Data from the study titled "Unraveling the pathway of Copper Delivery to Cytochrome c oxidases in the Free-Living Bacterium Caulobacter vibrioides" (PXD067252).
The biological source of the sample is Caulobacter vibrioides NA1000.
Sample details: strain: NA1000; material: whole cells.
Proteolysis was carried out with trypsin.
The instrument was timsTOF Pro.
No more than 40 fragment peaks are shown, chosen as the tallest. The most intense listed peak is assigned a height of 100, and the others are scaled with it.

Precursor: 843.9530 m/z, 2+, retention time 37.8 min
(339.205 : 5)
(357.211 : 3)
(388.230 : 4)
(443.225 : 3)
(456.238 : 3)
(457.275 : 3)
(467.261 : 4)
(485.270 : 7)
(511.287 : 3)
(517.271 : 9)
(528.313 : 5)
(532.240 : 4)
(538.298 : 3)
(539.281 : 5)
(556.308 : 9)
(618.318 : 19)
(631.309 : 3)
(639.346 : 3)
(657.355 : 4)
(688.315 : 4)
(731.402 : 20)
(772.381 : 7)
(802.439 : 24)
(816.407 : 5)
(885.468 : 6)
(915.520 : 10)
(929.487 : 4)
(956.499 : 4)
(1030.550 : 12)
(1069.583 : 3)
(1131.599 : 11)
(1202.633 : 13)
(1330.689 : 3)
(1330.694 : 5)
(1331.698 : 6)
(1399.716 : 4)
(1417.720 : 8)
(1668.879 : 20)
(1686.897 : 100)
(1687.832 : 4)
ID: LGVSQATDLALTEAAAR [99%]
Modified residues: none
Calculated mass: 1685.8948 Da
Precursor mass error: -2.0 ppm
Matched intensity: 85%
Order taken from the database: L1-V3, A14-R17
Annotation:
- 339.205: b4-H2O
- 357.211: b4
- 388.230: y4
- 457.275: a5
- 467.261: b5-H2O
- 485.270: b5
- 517.271: y5
- 528.313: a6
- 538.298: b6-H2O
- 539.281: b6-NH3
- 556.308: b6
- 618.318: y6
- 639.346: b7-H2O
- 657.355: b7
- 731.402: y7
- 772.381: b8
- 802.439: y8
- 885.468: b9
- 915.520: y9
- 956.499: b10
- 1030.550: y10
- 1069.583: b11
- 1131.599: y11
- 1202.633: y12
- 1330.694: y13
- 1331.698: y13 isotope
- 1399.716: y14-H2O
- 1417.720: y14
- 1686.897: p
Looks chimeric with: TGMELVQIKPGEGISE (2+, m/z 844.43): b5 532.240, b6 631.309, y7 688.315, y8 816.407, y9 929.487